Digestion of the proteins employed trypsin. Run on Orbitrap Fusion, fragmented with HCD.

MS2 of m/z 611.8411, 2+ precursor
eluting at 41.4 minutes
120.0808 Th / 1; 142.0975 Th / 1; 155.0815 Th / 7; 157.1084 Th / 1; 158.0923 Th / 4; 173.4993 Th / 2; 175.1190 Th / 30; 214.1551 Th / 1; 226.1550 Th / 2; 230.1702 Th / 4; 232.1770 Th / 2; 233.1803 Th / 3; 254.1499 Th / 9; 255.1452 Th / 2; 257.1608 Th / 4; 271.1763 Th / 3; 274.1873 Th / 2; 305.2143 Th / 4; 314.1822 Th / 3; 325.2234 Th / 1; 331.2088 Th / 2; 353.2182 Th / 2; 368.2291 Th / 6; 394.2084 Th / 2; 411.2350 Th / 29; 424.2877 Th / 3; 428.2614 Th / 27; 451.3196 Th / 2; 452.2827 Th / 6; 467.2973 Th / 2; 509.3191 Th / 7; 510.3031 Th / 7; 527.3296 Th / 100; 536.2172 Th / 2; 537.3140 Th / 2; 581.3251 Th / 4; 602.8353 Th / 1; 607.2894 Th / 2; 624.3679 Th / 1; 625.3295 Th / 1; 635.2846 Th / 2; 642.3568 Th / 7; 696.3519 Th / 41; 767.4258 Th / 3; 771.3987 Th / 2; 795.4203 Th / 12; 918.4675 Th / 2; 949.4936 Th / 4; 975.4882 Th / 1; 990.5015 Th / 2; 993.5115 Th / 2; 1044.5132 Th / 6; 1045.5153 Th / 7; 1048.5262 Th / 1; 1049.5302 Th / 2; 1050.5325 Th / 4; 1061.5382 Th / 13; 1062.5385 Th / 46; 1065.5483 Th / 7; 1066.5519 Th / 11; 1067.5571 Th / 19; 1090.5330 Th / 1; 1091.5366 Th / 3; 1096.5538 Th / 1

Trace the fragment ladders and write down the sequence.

Precursor: m/z 611.8411; charge: 2+; neutral mass: 1221.668 Da.

y ladder as read from the C-terminus, with water plus a proton (19.018) as the base:
y1 175.1190: +156.1012 = R
y2 274.1873: +99.0683 = V
y3 331.2088: +57.0215 = G
y4 428.2614: +97.0526 = P
y5 527.3296: +99.0682 = V
y6 642.3568: +115.0272 = D
y7 771.3987: +129.0419 = E
Last y -> MH+ (whole peptide): 451.28 = F with the terminal +304.21

The b series goes from the N-terminus, and its starting value is a proton (1.007):
b1 452.2827: +451.2754 = F with the terminal +304.21
b2 581.3251: +129.0424 = E
b3 696.3519: +115.0268 = D
b4 795.4203: +99.0684 = V
b6 949.4936: +154.0733 = possibly G + P (order not shown)
Gap between the last b ion and the whole peptide (MH+, less water): 255.17 = possibly R + V (order not shown)

Matched peptide: [+304.2071]-FEDVPGVR. Calculated mass: 1221.668 Da.

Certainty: 0.99
Ion assignments:
| m/z | ion |
|---|---|
| 175.1190 | y1 |
| 274.1873 | y2 |
| 331.2088 | y3 |
| 428.2614 | y4 |
| 527.3296 | y5 |
| 642.3568 | y6 |
| 771.3987 | y7 |
| 452.2827 | b1 |
| 581.3251 | b2 |
| 696.3519 | b3 |
| 795.4203 | b4 |
| 949.4936 | b6 |
| 157.1084 | y1-18 |
| 158.0923 | y1-17 |
| 257.1608 | y2-17 |
| 314.1822 | y3-17 |
| 411.2350 | y4-17 |
| 510.3031 | y5-17 |
| 625.3295 | y6-17 |
| 424.2877 | a1 |
| 767.4258 | a4 |
| 602.8353 | prec-18^2 |
| 155.0815 | int(PG) |
| 254.1499 | int(VPG) |
| 353.2182 | int(VPGV) |
| 120.0808 | immonium F |
| 305.2143 | whole tag |